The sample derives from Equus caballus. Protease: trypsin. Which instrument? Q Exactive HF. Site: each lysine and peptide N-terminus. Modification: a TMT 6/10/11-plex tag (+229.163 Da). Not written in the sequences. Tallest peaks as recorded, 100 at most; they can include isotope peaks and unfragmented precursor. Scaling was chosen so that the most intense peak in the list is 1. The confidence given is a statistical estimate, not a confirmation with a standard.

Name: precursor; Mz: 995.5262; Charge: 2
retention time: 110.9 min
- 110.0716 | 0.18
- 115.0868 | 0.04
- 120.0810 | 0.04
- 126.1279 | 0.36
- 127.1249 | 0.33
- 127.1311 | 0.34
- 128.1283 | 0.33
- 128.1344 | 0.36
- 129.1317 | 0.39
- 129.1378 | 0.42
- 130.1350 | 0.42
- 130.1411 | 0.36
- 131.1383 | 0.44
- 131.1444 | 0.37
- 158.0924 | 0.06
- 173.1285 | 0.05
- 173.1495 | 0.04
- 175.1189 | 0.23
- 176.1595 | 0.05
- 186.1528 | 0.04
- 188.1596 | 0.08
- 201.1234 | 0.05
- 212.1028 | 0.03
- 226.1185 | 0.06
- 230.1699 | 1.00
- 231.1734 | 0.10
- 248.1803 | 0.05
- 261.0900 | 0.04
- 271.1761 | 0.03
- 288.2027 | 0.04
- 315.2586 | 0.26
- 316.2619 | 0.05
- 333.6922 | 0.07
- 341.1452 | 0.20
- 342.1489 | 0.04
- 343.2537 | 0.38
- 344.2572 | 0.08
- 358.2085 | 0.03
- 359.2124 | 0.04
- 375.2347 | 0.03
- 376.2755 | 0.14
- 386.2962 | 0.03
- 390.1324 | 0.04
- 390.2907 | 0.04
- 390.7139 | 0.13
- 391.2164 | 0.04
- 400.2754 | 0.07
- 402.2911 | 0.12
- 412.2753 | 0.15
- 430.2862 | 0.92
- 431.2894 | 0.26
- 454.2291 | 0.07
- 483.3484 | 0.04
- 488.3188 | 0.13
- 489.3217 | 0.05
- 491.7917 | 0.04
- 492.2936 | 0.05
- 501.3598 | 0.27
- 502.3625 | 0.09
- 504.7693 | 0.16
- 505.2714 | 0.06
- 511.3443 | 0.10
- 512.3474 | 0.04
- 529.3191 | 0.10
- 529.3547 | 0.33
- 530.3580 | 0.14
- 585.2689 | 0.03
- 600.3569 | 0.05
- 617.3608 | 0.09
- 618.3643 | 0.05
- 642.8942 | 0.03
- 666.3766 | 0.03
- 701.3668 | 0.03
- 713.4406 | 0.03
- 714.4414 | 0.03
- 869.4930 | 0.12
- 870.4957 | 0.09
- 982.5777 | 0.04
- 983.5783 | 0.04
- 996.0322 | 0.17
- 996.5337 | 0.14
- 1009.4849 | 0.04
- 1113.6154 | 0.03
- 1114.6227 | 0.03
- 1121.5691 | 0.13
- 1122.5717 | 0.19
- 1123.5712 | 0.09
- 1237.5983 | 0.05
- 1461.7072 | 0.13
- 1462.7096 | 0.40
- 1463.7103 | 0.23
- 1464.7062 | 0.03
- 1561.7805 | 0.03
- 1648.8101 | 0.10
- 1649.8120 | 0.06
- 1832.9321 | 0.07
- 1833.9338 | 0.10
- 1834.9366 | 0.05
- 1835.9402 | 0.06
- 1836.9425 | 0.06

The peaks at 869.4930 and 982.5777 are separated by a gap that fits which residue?
Peak-to-peak difference 113.0847; matches leucine or isoleucine (L/I), residue mass 113.0841.

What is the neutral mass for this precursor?
1989.038 Da, i.e. (m/z − 1.00728) × 2.

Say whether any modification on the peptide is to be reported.
No, there is none to report.

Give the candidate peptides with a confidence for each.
{"LSVPQDLMMEELSLR": 0.99}

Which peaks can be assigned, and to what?
175.1189 y1 +R, 288.2027 y2 +L, 375.2347 y3 +S, 488.3188 y4 +L, 617.3608 y5 +E, 1121.5691 y9, 1461.7072 y12 +PQD, 343.2537 b1 +L, 430.2862 b2 +S, 529.3547 b3 +V, 869.4930 b6 +PQD, 982.5777 b7 +L, 1113.6154 b8 +M, 158.0924 y1-NH3, 271.1761 y2-NH3, 358.2085 y3-NH3, 412.2753 b2-H2O, 511.3443 b3-H2O, 315.2586 a1, 402.2911 a2, 501.3598 a3, 173.1285 int LS-CO, 201.1234 int LS, 226.1185 int PQ, 261.0900 int ME, 341.1452 int PQD, 390.1324 int MEE, 454.2291 int PQDL, 585.2689 int PQDLM, 230.1699 whole tag, 126.1279 tag reporter, 127.1249 tag reporter, 127.1311 tag reporter, 128.1283 tag reporter, 128.1344 tag reporter, 129.1317 tag reporter, 129.1378 tag reporter, 130.1350 tag reporter, 130.1411 tag reporter, 131.1383 tag reporter, 131.1444 tag reporter, 231.1734 whole tag isotope, 316.2619 a1 isotope, 342.1489 int PQD isotope, 344.2572 b1 isotope, 431.2894 b2 isotope, 489.3217 y4 isotope, 502.3625 a3 isotope, 512.3474 b3-H2O isotope, 530.3580 b3 isotope, 618.3643 y5 isotope, 870.4957 b6 isotope, 983.5783 b7 isotope, 1114.6227 b8 isotope

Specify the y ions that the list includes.
y1, y2, y3, y4, y5, y9 and y12.

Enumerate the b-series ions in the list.
b1, b2, b3, b6, b7 and b8.